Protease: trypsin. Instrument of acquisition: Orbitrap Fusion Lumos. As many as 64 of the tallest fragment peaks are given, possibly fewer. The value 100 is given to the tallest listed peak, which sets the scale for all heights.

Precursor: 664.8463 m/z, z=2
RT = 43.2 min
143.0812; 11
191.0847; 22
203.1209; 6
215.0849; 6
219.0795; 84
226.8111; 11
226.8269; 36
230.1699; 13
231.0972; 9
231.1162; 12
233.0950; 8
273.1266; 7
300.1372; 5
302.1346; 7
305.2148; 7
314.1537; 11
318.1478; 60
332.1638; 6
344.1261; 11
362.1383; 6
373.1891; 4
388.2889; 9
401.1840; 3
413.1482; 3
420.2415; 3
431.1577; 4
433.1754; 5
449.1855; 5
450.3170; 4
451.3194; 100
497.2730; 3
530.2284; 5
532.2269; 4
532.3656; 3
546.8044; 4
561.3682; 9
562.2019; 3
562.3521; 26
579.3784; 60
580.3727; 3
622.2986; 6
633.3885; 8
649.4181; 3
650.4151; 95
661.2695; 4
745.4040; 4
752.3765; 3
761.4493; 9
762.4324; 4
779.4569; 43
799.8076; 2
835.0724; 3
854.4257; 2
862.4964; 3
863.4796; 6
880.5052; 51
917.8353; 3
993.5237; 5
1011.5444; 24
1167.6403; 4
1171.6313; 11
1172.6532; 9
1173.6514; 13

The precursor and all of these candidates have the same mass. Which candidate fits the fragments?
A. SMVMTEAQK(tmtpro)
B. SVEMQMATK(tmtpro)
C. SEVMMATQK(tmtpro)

A, i.e. SMVMTEAQK(tmtpro).

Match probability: 0.99
Peak assignments: 191.08 is a2, 203.12 is MV-28 internal, 215.08 is MT-18 internal, 219.08 is b2, 231.10 is TE internal, 231.12 is MV internal, 233.10 is MT internal, 300.14 is b3-18, 302.13 is TEA internal, 305.21 is whole tag, 314.15 is VMT-18 internal, 318.15 is b3, 332.16 is VMT internal, 344.13 is MTE-18 internal, 362.14 is MTE internal, 433.18 is MTEA internal, 449.19 is b4, 451.32 is y1, 497.27 is y6-18^2, 532.23 is b5-18, 546.80 is y7-18^2, 561.37 is y2-18, 562.35 is y2-17, 579.38 is y2, 633.39 is y3-17, 650.42 is y3, 661.27 is b6-18, 761.45 is y4-18, 762.43 is y4-17, 779.46 is y4, 862.50 is y5-18, 863.48 is y5-17, 880.51 is y5, 1011.54 is y6